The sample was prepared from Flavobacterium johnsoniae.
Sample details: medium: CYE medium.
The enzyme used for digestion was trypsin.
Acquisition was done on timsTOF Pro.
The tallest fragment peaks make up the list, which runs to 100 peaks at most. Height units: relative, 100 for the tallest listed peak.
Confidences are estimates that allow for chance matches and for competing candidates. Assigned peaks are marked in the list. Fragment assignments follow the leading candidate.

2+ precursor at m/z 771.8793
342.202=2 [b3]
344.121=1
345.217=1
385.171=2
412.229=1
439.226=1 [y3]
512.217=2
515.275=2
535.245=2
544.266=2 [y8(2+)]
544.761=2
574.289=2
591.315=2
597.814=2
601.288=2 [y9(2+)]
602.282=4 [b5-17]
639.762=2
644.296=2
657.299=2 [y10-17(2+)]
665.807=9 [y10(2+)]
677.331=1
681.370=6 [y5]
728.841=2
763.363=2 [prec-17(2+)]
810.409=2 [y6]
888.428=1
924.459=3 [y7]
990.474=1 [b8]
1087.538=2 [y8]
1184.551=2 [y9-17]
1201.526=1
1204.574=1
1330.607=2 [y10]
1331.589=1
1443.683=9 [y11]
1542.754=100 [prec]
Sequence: VIENYNEKNTYR (prob. 99%)
Modified residues: none; Formula: C67H103N19O23; Monoisotopic mass: 1541.7474 Da; Error: -2.2 ppm; Explained intensity: 83%; Observed mass: 1541.744 Da; Peptide ends: one end was not made by the enzyme; Residues the ladder does not order: T10-R12